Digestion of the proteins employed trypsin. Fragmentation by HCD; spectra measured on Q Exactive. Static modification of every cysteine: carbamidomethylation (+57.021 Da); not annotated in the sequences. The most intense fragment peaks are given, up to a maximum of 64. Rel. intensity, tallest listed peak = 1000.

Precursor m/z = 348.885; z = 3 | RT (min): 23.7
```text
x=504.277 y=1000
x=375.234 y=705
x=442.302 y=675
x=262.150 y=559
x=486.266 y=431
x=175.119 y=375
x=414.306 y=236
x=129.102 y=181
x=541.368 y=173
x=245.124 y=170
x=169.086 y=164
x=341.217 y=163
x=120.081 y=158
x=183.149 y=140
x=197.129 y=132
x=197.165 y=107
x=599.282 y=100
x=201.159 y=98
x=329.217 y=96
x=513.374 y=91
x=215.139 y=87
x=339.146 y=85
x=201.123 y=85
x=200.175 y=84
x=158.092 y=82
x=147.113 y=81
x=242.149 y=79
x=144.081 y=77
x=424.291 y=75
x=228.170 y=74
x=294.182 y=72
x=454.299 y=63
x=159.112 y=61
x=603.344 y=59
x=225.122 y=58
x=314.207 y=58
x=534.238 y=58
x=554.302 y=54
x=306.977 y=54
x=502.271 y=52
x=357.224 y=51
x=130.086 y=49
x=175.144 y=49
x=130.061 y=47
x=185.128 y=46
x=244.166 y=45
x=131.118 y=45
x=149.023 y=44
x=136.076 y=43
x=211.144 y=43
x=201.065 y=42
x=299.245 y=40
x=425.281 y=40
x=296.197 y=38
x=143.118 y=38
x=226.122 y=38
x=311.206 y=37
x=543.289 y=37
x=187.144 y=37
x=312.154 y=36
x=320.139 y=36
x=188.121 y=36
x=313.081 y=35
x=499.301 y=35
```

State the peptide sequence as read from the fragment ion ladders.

Precursor record: m/z 348.885 | charge 3+ | neutral mass 1043.633 Da.

Reading the y ions from the C-terminus, with water plus a proton (19.018) as the start:
y1 175.119: +156.101 = R
y2 262.150: +87.031 = S
y3 375.234: +113.084 = L/I
y4 504.277: +129.043 = E
y5 603.344: +99.067 = V
What is left from the last y ion to MH+: 441.30 = an unread stretch

b ladder, starting at 1.007 for a proton, read from the N-terminus:
b2 228.170: +227.163 = a gap that could be K + V
b3 329.217: +101.047 = T
b4 442.302: +113.085 = L/I
b5 541.368: +99.066 = V

Reading, N- to C-terminus: [227.163 Da]TLVELSR (unresolved stretches are given as masses). Any L could be I.

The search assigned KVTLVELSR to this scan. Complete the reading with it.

Gap 227.163 -> KV (227.163)
Total: 1043.634 Da calculated, 1043.633 Da from the precursor.

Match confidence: 0.99
Peak assignments:
  175.12 y1
  262.15 y2
  375.23 y3
  188.12 y3^2+
  504.28 y4
  603.34 y5
  228.17 b2
  329.22 b3
  442.30 b4
  541.37 b5
  158.09 y1-NH3
  245.12 y2-NH3
  357.22 y3-H2O
  486.27 y4-H2O
  211.14 b2-NH3
  311.21 b3-H2O
  424.29 b4-H2O
  200.18 a2
  414.31 a4
  513.37 a5
  187.14 int(TL-CO)
  197.13 int(TL-H2O)
  201.12 int(VT)
  215.14 int(TL)
  296.20 int(VTL-H2O)
  314.21 int(VTL)